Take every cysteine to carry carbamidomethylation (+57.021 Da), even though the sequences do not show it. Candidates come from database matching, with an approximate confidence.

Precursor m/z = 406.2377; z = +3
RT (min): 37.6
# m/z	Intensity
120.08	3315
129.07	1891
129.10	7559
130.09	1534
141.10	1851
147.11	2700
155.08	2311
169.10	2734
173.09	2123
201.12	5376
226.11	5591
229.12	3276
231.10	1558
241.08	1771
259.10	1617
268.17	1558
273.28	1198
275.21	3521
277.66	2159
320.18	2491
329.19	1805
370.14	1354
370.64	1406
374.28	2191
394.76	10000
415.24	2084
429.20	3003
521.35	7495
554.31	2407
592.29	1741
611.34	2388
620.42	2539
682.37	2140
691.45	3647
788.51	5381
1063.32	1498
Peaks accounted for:
120.08 immonium F
129.10 y1-H2O
130.09 y1-NH3
141.10 internal-AP-CO
147.11 y1
169.10 internal-AP
201.12 a2
229.12 b2
231.10 internal-EE-CO
241.08 internal-EE-H2O
259.10 internal-EE
268.17 internal-PAV
275.21 y2
374.28 y3
394.76 y7^2+
415.24 internal-PAVF
429.20 b4
521.35 y4
620.42 y5
691.45 y6
788.51 y7
Best hit: VEEAPAVFVKK
Chance of being right: 99%
Modified residues: none
Molecular formula: C57H93N13O16
Calculated monoisotopic mass: 1215.6863 Da
Explained intensity: 70%
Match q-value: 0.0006
From protein: Obscurin isoform X1 (OBSCN, A0ABM5GMK9)
Protein's organism: Pogona vitticeps
Measured neutral mass: 1215.691 Da
Stretches of unproven order: V1-E2, E3-A4

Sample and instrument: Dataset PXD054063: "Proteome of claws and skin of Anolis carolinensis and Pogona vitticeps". The study's record names Anolis carolinensis and Pogona vitticeps. The study tests whether genes linked to claws (hair keratin homologs and epidermal differentiation complex genes EDYM1 and EDCCs) are expressed as proteins in lizard claws. Claws or claw-bearing toes and skin of the green anole and bearded dragon were compared by shotgun proteomics. The sample: material: back skin. Proteins were cut into peptides with trypsin. Recorded with HCD fragmentation (instrument: Orbitrap Exploris 480).